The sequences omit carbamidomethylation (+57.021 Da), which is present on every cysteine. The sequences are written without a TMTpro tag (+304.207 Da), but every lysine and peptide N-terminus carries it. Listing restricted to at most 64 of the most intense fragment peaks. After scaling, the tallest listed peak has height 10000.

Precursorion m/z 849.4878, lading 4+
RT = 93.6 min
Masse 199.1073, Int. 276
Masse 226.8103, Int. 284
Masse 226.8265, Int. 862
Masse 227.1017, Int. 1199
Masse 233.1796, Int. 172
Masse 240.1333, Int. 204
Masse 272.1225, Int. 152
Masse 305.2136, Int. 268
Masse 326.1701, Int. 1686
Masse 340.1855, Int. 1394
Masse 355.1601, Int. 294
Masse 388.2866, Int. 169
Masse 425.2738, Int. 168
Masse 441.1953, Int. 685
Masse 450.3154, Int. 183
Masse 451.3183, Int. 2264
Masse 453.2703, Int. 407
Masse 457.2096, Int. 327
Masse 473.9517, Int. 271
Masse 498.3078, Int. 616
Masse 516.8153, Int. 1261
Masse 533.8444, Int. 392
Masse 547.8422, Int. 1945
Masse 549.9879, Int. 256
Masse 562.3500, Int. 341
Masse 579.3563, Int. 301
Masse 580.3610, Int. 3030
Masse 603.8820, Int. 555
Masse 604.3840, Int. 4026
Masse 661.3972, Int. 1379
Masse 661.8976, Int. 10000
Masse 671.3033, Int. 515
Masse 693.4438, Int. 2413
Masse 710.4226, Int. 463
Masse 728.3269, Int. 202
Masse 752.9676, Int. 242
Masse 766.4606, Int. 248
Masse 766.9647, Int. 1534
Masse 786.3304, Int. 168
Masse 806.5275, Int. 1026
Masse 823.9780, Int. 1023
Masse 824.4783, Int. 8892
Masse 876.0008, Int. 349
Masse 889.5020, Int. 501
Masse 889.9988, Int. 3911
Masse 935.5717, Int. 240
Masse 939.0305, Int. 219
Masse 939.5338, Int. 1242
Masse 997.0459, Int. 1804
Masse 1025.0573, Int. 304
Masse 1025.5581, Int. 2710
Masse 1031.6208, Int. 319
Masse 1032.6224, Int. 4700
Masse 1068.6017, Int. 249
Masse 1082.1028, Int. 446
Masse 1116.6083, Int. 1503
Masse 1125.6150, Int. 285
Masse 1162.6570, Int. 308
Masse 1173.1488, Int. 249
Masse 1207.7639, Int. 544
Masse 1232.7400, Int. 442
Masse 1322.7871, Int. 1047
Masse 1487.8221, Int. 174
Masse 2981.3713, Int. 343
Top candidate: SKGNVIDPLDMVDGISLPELLEK
How sure: 0.99
Next best: none close
Modifications: only the fixed ones
Calculated mass: 3393.9251 Da
Error: -0.9 ppm
Explained intensity: 86%
Cleavages seen: 19 of 22
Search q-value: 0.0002
Order taken from the database: S1-N4
Annotated peaks: 199.1073 [internal PE-28], 227.1017 [internal PE], 272.1225 [internal VDG], 305.2136 [intact tag], 326.1701 [internal IDP], 340.1855 [internal LPE], 441.1953 [internal DPLD], 451.3183 [y1], 453.2703 [internal LPEL], 457.2096 [internal PLDM], 498.3078 [b4(2+)], 516.8153 [y6(2+)], 547.8422 [b5(2+)], 562.3500 [y2-18], 580.3610 [y2], 604.3840 [b6(2+)], 661.8976 [b7(2+)], 671.3033 [internal PLDMVD], 693.4438 [y3], 710.4226 [b8(2+)], 766.9647 [b9(2+)], 806.5275 [y4], 824.4783 [b10(2+)], 889.9988 [b11(2+)], 935.5717 [y5], 939.5338 [b12(2+)], 997.0459 [b13(2+)], 1025.5581 [b14(2+)], 1032.6224 [y6], 1082.1028 [b15(2+)], 1116.6083 [b16-18(2+)], 1125.6150 [b16(2+)], 1173.1488 [b17-18(2+)], 1207.7639 [b6], 1232.7400 [y8], 1322.7871 [b7]

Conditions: Protein cleavage by trypsin. MS instrument: Orbitrap Fusion Lumos.